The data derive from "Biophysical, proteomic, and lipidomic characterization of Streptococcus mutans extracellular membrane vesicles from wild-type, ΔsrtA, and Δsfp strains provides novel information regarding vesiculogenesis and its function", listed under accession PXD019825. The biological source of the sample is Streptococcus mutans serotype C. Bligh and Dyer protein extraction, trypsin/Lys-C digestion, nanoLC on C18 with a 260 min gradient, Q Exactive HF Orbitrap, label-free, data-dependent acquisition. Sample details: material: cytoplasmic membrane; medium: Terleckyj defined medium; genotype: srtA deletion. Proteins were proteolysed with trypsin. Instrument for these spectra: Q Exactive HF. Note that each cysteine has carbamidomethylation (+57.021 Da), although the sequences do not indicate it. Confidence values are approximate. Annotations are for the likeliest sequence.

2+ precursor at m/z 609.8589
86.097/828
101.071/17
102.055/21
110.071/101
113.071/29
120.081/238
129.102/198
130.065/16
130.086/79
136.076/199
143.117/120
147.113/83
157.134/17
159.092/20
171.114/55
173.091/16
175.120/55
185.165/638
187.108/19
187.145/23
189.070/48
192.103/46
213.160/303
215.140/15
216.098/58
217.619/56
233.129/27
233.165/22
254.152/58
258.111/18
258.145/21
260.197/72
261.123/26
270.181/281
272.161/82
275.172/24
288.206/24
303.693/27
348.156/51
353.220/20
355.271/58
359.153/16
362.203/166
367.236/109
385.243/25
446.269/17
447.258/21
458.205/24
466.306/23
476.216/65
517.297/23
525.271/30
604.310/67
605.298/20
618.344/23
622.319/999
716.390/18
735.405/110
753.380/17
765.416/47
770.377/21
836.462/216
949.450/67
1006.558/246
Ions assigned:
* 147.113 = y1
* 275.172 = y2
* 362.203 = y3
* 525.271 = y4
* 622.319 = y5
* 735.405 = y6
* 1006.558 = y9
* 213.160 = b2
* 270.181 = b3
* 129.102 = y1-18
* 130.086 = y1-17
* 258.145 = y2-17
* 604.310 = y5-18
* 605.298 = y5-17
* 466.306 = b5-18
* 185.165 = a2
* 143.117 = internal-LG-28
* 171.114 = internal-LG
* 187.145 = internal-IT-28
* 215.140 = internal-IT
* 216.098 = internal-SQ
* 233.129 = internal-PY-28
* 254.152 = internal-GIT-18
* 261.123 = internal-PY
* 272.161 = internal-GIT
* 348.156 = internal-PYS
* 385.243 = internal-LGIT
* 476.216 = internal-PYSQ
* 86.097 = Imm-L/I
* 101.071 = Imm-Q
* 136.076 = Imm-Y
Peptide call: VLGITIPYSQK
ID confidence: very high, 99%
Alternatives: none found
Mods: none | Molecular formula: C57H95N13O16 | Share of listed intensity explained: 76% | Taxon: Streptococcus mutans | Observed mass: 1217.703 Da | Order not fixed by the main ion series: V1-L2, I4-T5